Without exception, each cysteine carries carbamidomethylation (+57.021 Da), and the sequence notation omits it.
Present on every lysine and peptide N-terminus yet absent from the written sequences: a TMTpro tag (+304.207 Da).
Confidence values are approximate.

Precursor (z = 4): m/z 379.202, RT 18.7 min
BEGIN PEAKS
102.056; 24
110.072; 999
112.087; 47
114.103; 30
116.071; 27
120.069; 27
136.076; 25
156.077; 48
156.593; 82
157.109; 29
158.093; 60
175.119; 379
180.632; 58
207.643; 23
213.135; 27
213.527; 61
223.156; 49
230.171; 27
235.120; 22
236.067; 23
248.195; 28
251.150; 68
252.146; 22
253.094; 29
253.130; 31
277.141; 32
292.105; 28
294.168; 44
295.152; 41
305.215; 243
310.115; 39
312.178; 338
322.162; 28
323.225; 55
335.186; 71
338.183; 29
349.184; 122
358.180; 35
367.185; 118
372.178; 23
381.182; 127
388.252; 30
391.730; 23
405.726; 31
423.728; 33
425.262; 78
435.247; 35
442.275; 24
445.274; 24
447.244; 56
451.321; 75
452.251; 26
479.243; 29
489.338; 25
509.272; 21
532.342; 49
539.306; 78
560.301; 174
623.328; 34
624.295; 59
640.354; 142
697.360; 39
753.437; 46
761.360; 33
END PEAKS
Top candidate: M[Oxidation]GDHLTNLHR, 99%
Chemical formula: C57[13C]7H105N19[15N]2O19S | Monoisotopic mass: 1512.7792 Da | Measured neutral mass: 1512.779 Da
Fragment assignments: 175.12 y1, 312.18 y2, 156.59 y2++, 425.26 y3, 213.14 y3++, 539.31 y4, 640.35 y5, 753.44 y6, 452.25 b1, 509.27 b2, 624.30 b3, 761.36 b4, 381.18 b4++, 157.11 y1-H2O, 158.09 y1-NH3, 294.17 y2-H2O, 295.15 y2-NH3, 623.33 y5-NH3, 445.27 b2-CH4SO, 560.30 b3-CH4SO, 697.36 b4-CH4SO, 372.18 b4-H2O++, 479.24 b6-H2O++, 223.16 int(HL-CO), 251.15 int(HL), 253.09 int(DH), 310.12 int(GDH), 110.07 imm H, 112.09 imm R-NH3, 305.22 tag ion

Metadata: Sample: Homo sapiens. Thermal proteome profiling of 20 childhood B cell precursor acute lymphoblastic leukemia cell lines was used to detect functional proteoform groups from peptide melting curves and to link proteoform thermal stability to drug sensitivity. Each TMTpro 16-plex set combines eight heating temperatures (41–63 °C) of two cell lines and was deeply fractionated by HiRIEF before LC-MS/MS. Experimental condition: material: cells; health: childhood B cell precursor acute lymphoblastic leukemia; extract: soluble protein after heat treatment; fraction: 55. Protein digestion was performed with trypsin. Instrument and fragmentation method: Q Exactive HF, HCD.